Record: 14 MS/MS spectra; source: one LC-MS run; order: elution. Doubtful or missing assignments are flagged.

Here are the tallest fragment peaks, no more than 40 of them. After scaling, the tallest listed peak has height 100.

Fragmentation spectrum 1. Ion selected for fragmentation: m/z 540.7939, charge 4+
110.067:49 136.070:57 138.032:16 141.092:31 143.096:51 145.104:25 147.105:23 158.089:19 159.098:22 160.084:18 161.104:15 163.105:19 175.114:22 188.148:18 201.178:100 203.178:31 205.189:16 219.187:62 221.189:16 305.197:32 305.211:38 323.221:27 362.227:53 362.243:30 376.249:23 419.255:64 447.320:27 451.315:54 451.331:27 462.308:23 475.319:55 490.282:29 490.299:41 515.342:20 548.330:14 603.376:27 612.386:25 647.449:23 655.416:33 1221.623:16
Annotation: none
Likeliest peptide: unidentified

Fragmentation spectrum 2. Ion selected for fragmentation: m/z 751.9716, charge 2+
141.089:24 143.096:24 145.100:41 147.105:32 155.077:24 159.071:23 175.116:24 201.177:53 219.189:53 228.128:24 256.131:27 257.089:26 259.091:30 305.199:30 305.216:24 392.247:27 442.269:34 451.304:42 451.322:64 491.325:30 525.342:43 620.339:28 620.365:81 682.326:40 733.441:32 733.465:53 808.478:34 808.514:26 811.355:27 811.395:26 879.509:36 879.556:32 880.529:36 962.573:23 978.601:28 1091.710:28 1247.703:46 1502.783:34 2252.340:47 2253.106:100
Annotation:
  451.322 y1
  808.478 y6
  879.509 y7
  978.601 y8
  525.342 b5
  733.441 y5-H2O
  305.216 cleaved tag
Likeliest peptide: LAVQLVAGGSGVK(+304.21) (confidence 75%); none of these (confidence 25%)

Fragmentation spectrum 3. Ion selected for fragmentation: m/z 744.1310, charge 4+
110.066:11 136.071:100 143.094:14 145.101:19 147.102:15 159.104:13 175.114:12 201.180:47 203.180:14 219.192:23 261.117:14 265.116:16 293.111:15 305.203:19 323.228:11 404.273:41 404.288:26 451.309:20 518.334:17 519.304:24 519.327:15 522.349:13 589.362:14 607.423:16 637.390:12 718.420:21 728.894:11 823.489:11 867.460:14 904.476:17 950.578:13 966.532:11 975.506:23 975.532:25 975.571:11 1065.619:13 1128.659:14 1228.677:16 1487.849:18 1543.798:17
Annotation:
  607.423 y2
  950.578 y5
  1065.619 y6
  1228.677 y7
  728.894 y9²⁺
  1543.798 y10
  404.288 b1
  518.334 b2
  589.362 b3
  718.420 b4
  904.476 b6
  975.506 b7
Likeliest peptide: (+304.21)-VNAQ(+0.98)ADAYEYSVEYDQTNK(+304.21)R (confidence 75%); (+304.21)-VN(+0.98)AQADAYEYSVEYDQTNK(+304.21)R (confidence 15%); none of these (confidence 10%)
The fragments leave the site open.

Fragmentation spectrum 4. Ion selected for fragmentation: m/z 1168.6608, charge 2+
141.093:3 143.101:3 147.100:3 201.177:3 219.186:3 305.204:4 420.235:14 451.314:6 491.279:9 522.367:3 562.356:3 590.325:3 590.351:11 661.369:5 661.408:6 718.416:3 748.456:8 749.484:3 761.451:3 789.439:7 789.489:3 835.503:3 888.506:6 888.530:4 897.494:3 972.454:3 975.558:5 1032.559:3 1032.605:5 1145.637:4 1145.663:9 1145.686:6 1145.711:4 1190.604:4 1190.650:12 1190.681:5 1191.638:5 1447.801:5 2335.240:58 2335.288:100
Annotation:
  451.314 y1
  748.456 y4
  1190.604 y8
  420.235 b1
  491.279 b2
  590.351 b3
  718.416 b5
  789.439 b6
  888.506 b7
  975.558 b8
  1032.559 b9
  1145.637 b10
  562.356 a3
  2335.240 parent
Likeliest peptide: (+304.21)-DAVAGAVSGLPEESPEAK(+304.21) picked at isotope +1 (confidence 99%)

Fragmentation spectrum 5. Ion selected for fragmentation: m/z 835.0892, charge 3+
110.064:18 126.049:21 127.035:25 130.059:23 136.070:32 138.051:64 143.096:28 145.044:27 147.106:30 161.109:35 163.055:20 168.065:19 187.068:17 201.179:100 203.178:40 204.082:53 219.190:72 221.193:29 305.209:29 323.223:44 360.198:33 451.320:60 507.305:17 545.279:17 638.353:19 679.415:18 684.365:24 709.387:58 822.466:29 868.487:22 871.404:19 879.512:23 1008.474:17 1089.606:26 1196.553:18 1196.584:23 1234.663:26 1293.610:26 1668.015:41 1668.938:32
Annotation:
  871.404 y7
  1196.553 y10
  1293.610 y11
  507.305 b2
  638.353 b3
  709.387 b4
  822.466 b5
Likeliest peptide: (+304.21)-TTMALGESNPPDIDEDLHSR picked at isotope +1 (confidence 85%); none of these (confidence 15%)

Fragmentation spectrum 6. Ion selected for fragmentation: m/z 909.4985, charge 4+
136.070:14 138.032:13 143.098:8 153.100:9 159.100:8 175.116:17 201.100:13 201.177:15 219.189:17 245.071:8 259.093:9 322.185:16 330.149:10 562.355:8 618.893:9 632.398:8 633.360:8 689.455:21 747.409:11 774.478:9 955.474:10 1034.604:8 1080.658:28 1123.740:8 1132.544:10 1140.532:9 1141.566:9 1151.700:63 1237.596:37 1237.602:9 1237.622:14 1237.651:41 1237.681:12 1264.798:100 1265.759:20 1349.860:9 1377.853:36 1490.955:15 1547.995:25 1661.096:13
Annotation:
  175.116 y1
  1080.658 b4
  1151.700 b5
  1264.798 b6
  1377.853 b7
  1490.955 b8
  1547.995 b9
  774.478 b9²⁺
  1034.604 b13²⁺
Likeliest peptide: (+304.21)-K(+304.21)TNQALIIGIYDELMTP(+15.99)GQC(+57.02)NMIVER picked at isotope +3 (confidence 35%); (+304.21)-K(+304.21)TNQALIIGIYDELMTPGQC(+57.02)NM(+15.99)IVER picked at isotope +3 (confidence 25%); (+304.21)-K(+304.21)TNQALIIGIYDELM(+15.99)TPGQC(+57.02)NMIVER picked at isotope +3 (confidence 25%); none of these (confidence 15%)
The fragments leave the site open.

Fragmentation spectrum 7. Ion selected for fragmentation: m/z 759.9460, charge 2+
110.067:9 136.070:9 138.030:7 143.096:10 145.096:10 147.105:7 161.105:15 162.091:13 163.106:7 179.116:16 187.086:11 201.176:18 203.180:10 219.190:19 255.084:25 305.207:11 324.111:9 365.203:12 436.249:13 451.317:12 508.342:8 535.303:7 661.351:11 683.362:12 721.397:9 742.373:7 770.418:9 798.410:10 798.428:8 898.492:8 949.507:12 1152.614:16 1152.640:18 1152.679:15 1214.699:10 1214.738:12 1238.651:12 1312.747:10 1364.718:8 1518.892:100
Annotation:
  451.317 y1
  508.342 y2
  436.249 b1
Likeliest peptide: (+304.21)-MLSFDIGK(+304.21) (confidence 50%); none of these (confidence 50%)

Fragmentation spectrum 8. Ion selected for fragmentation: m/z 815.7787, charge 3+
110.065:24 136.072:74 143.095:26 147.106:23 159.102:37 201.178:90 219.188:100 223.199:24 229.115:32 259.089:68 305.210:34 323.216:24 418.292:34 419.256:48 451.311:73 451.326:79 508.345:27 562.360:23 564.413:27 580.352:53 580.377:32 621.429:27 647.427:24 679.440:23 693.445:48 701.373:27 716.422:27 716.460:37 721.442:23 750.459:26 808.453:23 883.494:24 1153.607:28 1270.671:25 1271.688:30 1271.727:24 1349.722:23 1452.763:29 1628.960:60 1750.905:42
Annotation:
  451.311 y1
  580.352 y2
  693.445 y3
  419.256 b1
  716.422 b4
  562.360 y2-H2O
  305.210 cleaved tag
Likeliest peptide: (+304.21)-NPTVLDEDTYVEALEK(+304.21) picked at isotope +1 (confidence 70%); none of these (confidence 30%)

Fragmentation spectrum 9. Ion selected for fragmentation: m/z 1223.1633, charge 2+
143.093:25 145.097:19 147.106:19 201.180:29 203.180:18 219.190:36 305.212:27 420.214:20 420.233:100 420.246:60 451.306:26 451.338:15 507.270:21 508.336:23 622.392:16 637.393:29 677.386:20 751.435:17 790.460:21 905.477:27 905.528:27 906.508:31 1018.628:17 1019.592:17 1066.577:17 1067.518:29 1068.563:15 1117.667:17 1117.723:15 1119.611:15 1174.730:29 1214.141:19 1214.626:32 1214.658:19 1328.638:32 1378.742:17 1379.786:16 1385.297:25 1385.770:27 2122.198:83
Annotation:
  508.336 y2
  637.393 y3
  1067.518 y7
  1328.638 y9
  420.246 b1
  507.270 b2
  677.386 b4
  790.460 b5
  905.477 b6
  1378.742 b10
  1214.658 b9-NH3
  1214.141 parent-H2O²⁺
  1214.626 parent-NH3²⁺
  305.212 cleaved tag
Likeliest peptide: (+304.21)-N(+0.98)SVALDIVNFGEEDEGK(+304.21) (confidence 99%)
Precursor mass error: +24.0 ppm

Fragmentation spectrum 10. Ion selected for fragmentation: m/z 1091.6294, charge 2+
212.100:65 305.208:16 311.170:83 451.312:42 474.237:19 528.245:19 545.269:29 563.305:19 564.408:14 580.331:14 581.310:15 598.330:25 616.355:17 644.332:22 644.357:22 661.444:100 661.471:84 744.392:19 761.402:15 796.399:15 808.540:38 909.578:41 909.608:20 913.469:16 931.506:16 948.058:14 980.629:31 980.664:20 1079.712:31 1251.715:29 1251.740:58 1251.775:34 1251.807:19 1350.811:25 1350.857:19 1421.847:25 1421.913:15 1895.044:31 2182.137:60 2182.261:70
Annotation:
  451.312 y1
  564.408 y2
  661.444 y3
  808.540 y4
  909.578 y5
  980.629 y6
  1251.715 y9
  1350.811 y10
  1421.847 y11
  1895.044 y15
  948.058 y15²⁺
  598.330 b6
  761.402 b7
  931.506 b9
  581.310 b6-NH3
  913.469 b9-H2O
  474.237 internal-PNVY
Likeliest peptide: TSVPNVYAVGDVATFPLK(+304.21) (confidence 99%)
Precursor mass error: +20.8 ppm

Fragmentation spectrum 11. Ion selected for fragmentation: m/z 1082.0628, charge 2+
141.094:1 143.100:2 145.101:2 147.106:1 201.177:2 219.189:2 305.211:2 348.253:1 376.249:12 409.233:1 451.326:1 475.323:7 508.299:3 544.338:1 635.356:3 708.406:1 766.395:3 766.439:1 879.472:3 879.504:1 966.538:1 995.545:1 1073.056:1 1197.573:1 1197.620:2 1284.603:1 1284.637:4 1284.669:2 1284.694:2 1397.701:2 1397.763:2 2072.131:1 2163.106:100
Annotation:
  1197.573 y11
  1284.603 y12
  1397.701 y13
  376.249 b1
  475.323 b2
  635.356 b3
  766.395 b4
  879.472 b5
  348.253 a1
  1073.056 parent-H2O²⁺
  305.211 cleaved tag
Likeliest peptide: (+304.21)-AVC(+57.02)MISN(+0.98)STSVAEVFSR (confidence 70%); none of these (confidence 30%)

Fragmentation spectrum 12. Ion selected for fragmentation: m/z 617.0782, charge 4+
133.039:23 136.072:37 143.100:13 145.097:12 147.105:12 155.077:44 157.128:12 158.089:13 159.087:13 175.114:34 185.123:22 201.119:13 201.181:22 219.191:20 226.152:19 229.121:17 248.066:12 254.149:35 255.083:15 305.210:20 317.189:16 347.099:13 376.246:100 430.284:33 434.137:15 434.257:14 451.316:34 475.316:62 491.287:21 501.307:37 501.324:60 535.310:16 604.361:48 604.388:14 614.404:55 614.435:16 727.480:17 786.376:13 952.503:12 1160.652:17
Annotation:
  317.189 y3
  430.284 y4
  501.307 y5
  614.404 y6
  727.480 y7
  376.246 b1
  475.316 b2
  604.361 b3
  254.149 internal-PGV
  347.099 internal-C(+57.02)AD
  305.210 cleaved tag
Likeliest peptide: (+304.21)-AVETSC(+57.02)PGVVSC(+57.02)ADILALAAR picked at isotope +1 (confidence 90%)

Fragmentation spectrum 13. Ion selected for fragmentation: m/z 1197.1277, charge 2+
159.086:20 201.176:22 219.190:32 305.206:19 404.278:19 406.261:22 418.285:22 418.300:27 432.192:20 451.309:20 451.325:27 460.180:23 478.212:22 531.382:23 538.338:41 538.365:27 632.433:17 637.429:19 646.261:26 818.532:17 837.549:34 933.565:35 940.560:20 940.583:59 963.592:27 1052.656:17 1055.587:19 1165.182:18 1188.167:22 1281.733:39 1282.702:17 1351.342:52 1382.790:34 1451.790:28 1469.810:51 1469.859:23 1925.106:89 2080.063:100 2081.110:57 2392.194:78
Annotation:
  451.325 y1
  637.429 y3
  837.549 y5
  1451.790 y12-H2O
  460.180 b5-H2O
  646.261 b6-H2O
Likeliest peptide: EGSGFWFLSTGGDSQSLVSK(+304.21) (confidence 60%); none of these (confidence 40%)

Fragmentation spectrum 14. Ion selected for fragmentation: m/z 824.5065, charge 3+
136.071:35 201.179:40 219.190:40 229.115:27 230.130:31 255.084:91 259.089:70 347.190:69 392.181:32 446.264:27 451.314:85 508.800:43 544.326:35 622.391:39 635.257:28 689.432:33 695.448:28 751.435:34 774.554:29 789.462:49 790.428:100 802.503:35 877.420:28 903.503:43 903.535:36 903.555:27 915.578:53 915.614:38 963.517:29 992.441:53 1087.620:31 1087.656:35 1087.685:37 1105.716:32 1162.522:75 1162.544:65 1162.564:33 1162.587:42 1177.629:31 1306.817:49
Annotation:
  451.314 y1
  622.391 y3
  751.435 y4
  689.432 b4
  802.503 b5
  915.578 b6
Likeliest peptide: (+304.21)-LVGDLIYLDVVTLEGNK(+304.21) picked at isotope +2 (confidence 65%); none of these (confidence 35%)

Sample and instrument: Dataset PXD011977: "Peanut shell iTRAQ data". The sample was sourced from Arachis hypogaea. Recorded for this sample: run type: fraction series; material: shell; extract: high-pH reversed-phase peptide fraction; itraq channels: mixed treatment conditions. Cleavage enzyme: trypsin. Spectrometer: TripleTOF 5600.